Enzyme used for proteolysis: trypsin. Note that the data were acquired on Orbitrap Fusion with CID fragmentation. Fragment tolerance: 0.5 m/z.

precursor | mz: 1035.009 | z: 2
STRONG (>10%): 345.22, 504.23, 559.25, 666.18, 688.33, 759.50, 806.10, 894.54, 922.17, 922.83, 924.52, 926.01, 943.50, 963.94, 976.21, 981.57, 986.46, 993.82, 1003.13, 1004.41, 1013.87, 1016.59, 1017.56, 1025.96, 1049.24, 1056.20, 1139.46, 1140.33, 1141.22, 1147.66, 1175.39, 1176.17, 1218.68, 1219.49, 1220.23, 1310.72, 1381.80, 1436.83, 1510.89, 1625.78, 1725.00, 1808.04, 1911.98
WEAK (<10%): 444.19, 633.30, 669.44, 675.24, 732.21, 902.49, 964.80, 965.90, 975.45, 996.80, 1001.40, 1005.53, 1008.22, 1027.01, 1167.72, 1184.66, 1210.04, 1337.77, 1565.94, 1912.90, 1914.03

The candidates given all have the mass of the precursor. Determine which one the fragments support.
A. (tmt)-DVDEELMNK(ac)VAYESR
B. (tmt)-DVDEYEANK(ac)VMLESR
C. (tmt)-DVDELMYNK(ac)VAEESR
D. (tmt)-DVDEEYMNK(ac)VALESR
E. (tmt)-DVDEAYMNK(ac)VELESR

Result: E, (tmt)-DVDEAYMNK(ac)VELESR.

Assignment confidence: very strong
Matched peaks: 345.22 = b1, 444.19 = b2, 504.23 = y4, 559.25 = b3, 633.30 = y5, 669.44 = b9++, 688.33 = b4, 759.50 = b5, 894.54 = a6, 902.49 = y7, 1016.59 = y8, 1017.56 = y8 iso1, 1025.96 = precursor-H2O++, 1147.66 = y9, 1167.72 = b8, 1310.72 = y10, 1337.77 = b9, 1381.80 = y11, 1436.83 = b10, 1510.89 = y12, 1565.94 = b11, 1625.78 = y13, 1725.00 = y14, 1808.04 = b13